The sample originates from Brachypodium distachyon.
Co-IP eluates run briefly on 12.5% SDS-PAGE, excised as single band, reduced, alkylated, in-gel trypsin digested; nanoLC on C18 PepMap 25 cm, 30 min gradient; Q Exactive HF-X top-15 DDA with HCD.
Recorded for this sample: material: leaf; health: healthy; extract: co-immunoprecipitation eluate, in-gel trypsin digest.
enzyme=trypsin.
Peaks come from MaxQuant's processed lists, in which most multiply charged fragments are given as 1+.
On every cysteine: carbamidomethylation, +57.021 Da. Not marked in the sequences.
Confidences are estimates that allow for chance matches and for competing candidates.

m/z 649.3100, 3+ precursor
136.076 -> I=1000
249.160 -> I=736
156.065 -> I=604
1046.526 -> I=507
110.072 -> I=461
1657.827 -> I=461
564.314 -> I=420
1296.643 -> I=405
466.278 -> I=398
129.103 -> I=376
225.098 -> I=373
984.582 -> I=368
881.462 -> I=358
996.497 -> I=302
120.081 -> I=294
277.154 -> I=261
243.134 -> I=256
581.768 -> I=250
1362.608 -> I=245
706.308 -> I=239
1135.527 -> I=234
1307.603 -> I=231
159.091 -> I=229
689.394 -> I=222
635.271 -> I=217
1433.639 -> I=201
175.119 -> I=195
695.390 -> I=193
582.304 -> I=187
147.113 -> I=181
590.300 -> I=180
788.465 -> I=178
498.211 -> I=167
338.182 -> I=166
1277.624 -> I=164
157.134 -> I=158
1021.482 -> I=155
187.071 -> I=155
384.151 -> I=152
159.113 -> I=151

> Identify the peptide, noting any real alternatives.
YLTGGFTANTTLAHYCR, very strong

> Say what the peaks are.
Imm-H 110.072
Imm-F 120.081
Imm-Y 136.076
y1 175.119
a2 249.160
b2 277.154
y3 498.211
y4 635.271
y5 706.308
y8 1021.482
y9 1135.527
y11 1307.603

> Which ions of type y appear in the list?
y1, y3, y4, y5, y8, y9 and y11.